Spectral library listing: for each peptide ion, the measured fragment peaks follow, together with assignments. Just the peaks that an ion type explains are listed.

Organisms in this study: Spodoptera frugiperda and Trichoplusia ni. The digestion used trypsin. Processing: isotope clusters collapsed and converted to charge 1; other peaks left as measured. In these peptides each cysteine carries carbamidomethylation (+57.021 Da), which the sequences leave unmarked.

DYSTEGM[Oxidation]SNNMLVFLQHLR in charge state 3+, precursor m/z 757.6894
110.072 12 Imm-H
120.081 28 Imm-F
136.076 36 Imm-Y
175.119 28 y1
251.103 100 a2
279.098 23 b2
288.204 9 y2
348.119 13 b3-18
366.130 3 b3
425.264 14 y3
553.320 18 y4
666.405 17 y5
813.474 53 y6
912.543 42 y7
1025.629 30 y8
1156.662 8 y9
1270.704 4 y10
Reliability: 0.98